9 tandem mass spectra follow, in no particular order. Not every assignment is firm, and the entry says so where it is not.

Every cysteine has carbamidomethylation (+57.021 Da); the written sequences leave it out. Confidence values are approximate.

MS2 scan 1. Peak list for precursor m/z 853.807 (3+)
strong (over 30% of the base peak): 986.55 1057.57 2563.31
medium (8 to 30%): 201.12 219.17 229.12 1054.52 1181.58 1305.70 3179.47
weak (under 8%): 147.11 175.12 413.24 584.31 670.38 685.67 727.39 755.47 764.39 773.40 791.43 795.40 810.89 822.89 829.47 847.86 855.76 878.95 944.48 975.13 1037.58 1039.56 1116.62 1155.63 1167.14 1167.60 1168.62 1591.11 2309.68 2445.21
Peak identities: y1 = 147.11, y9 = 986.55, y10 = 1057.57, y12 = 1305.70, y19²⁺ = 1037.58, b2 = 229.12, b7 = 755.47, b11 = 1155.63, y7-NH3 = 773.40, b10-NH3 = 1039.56, a2 = 201.12
Peptide: VETGVLK[Dimethyl]P[Oxidation]GMVVTFAPVNVTTEVK, speculative, 35%; or VETGVLK[Dimethyl]PGM[Oxidation]VVTFAPVNVTTEVK, speculative, 5%; or anything else, tentative, 60%
The fragments leave the site open.
Measured neutral mass: 2558.399 Da

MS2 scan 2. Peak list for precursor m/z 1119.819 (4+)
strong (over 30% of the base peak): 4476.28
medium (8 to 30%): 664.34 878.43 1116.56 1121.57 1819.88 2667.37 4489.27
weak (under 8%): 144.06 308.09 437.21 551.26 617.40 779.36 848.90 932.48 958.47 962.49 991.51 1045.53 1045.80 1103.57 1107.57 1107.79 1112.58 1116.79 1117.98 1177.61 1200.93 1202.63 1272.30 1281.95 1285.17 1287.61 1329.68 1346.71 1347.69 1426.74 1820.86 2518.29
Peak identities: y5 = 617.40, y8 = 962.49, y12 = 1347.69, y16 = 1819.88, b4 = 437.21, b5 = 551.26, b6 = 664.34, b7 = 779.36, b8 = 878.43, b9 = 991.51, y12-H2O = 1329.68
Peptide: LGEHNIDVLEGNEQFINAAKIITHPNFNGNTLDN[Deamidated]DIMLIK, speculative, 35%; or LGEHNIDVLEGNEQFINAAKIITHPNFN[Deamidated]GNTLDNDIMLIK, speculative, 30%; or LGEHNIDVLEGNEQFINAAKIITHPNFNGN[Deamidated]TLDNDIMLIK, speculative, 5%; or LGEHNIDVLEGNEQFINAAKIITHPN[Deamidated]FNGNTLDNDIMLIK, speculative, 5%; or anything else, speculative, 25%
The fragments leave the site open.
Measured neutral mass: 4475.247 Da

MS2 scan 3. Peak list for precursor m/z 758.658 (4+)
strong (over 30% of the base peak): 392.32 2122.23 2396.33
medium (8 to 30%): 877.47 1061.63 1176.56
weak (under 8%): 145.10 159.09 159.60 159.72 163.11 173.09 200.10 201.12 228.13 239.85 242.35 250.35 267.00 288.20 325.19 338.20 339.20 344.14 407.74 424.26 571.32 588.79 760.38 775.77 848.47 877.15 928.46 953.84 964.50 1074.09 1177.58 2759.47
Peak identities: y2 = 288.20, y5 = 571.32, y7²⁺ = 407.74, y19 = 2122.23, y24³⁺ = 877.15, y26³⁺ = 953.84, b2 = 173.09, a2 = 145.10
Peptide: TATESFASDPILYRPVAVALDTK[Methyl]GPEIR, speculative, 35%; or anything else, fair, 65%
Measured neutral mass: 3030.603 Da

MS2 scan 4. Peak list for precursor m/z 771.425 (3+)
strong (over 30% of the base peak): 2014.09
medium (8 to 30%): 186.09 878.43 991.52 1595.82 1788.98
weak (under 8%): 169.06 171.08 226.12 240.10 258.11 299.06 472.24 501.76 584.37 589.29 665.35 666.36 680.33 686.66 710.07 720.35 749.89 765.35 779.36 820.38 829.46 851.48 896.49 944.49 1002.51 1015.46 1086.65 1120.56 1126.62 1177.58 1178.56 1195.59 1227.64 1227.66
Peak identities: none
Peptide: no reliable match
Measured neutral mass: 2311.253 Da

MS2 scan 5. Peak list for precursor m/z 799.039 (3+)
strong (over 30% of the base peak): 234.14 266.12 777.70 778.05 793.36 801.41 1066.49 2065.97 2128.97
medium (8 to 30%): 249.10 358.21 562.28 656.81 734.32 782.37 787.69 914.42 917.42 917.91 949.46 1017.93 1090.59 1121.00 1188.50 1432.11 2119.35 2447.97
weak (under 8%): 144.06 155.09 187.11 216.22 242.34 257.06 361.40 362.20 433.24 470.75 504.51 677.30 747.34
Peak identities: none
Peptide: none found
Measured neutral mass: 2394.095 Da

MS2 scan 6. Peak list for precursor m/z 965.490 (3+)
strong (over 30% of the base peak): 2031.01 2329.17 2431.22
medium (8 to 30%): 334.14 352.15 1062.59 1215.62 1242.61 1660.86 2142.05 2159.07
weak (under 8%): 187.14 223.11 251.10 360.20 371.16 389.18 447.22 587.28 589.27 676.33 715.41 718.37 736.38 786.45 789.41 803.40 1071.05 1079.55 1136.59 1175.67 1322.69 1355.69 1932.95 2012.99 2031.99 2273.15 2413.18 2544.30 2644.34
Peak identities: y3 = 360.20, y5 = 589.27, y7 = 803.40, y9 = 1079.55, y10 = 1242.61, y11 = 1355.69, y13 = 1660.86, y17 = 2031.01, y18 = 2159.07, y19²⁺ = 1136.59, y20 = 2329.17, y21²⁺ = 1215.62, y23 = 2644.34, y23²⁺ = 1322.69, b2 = 251.10, b3 = 352.15, y17-H2O = 2012.99, y18-NH3 = 2142.05, y21-NH3 = 2413.18, b3-H2O = 334.14, b4-H2O = 447.22, b7-H2O = 718.37, a2 = 223.11, int PGTD = 371.16, int PGTDYK[Methyl] = 676.33
Peptide: SYTITGLQPGTDYK[Methyl]IYLYTLNDNAR, good, 85%; or anything else, speculative, 15%
Intensity explained: 76%; Backbone bonds with an ion: 14 of 24; Measured neutral mass: 2893.448 Da

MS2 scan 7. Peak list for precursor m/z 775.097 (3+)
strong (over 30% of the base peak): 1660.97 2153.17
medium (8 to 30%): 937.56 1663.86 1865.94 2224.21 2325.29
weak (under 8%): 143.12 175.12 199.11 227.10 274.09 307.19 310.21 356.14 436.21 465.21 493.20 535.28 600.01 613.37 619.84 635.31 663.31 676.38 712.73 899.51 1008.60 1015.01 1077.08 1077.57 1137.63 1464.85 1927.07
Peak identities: y1 = 175.12, y5 = 613.37, y5²⁺ = 307.19, y8 = 937.56, y9 = 1008.60, y10 = 1137.63, y11²⁺ = 619.84, y12²⁺ = 676.38, y13 = 1464.85, y15 = 1660.97, y16²⁺ = 899.51, y17 = 1927.07, y19 = 2153.17, y19²⁺ = 1077.08, y20 = 2224.21, b6 = 663.31, a2 = 143.12, a6 = 635.31, int PE-CO = 199.11, int PE = 227.10, int PVL = 310.21, int PEE = 356.14, int PEEH = 493.20
Peptide: VAPEEHPVLLTEAPLNPK[Dimethyl]ANR, good, 85%; or anything else, speculative, 15%
Intensity explained: 83%; Backbone bonds with an ion: 13 of 20; Measured neutral mass: 2322.269 Da

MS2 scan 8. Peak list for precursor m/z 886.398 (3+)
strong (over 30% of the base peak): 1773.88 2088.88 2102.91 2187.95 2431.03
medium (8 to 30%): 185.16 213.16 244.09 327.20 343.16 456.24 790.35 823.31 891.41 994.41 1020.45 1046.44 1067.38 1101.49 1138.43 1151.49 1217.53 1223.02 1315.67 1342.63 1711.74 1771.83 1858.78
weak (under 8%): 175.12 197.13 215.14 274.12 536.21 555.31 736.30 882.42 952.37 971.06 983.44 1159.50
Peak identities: y4 = 536.21, y6 = 736.30, y7 = 823.31, y8 = 952.37, y9 = 1067.38, y10 = 1138.43, y21²⁺ = 1223.02, b2 = 213.16, b3 = 327.20, b4 = 456.24, b5 = 555.31, a2 = 185.16, int VNE = 343.16
Peptide: LVNEVTEFAKT[Formyl]CVADESAENCDK, speculative, 10%; or LVNEVT[Formyl]EFAKTCVADESAENCDK, speculative, 10%; or LVNEVTEFAK[Formyl]TCVADESAENCDK, speculative, 5%; or anything else, fair, 75%
The fragments leave the site open.
Measured neutral mass: 2656.172 Da

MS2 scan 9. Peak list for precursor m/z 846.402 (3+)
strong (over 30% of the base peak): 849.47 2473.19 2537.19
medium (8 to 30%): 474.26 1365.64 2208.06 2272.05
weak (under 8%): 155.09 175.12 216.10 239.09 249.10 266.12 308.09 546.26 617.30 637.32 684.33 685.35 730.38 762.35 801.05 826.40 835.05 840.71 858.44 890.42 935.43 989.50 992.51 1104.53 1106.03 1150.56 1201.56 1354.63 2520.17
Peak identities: y1 = 175.12, y8 = 890.42, y9 = 989.50, y12 = 1354.63, y17²⁺ = 935.43, y21 = 2272.05, b2 = 266.12, y21-CH4SO = 2208.06, b2-NH3 = 249.10, precursor-NH3³⁺ = 840.71, precursor = 2537.19
Peptide: HQGVM[Oxidation]VGMGQK[Methyl]DSYVGDEAQSKR, speculative, 35%; or anything else, fair, 65%
Measured neutral mass: 2536.184 Da

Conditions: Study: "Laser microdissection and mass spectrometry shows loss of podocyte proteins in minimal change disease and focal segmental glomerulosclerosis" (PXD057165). Sample origin: Homo sapiens. FFPE kidney sections on PEN slides, deparaffinized; glomeruli laser-microdissected; proteins extracted by heating at 98°C in Tris/zwittergent, reduced with TCEP, alkylated with iodoacetamide, digested with trypsin/LysC; label-free LC-MS/MS on Q Exactive. Enzyme: trypsin. Instrument of acquisition: Q Exactive.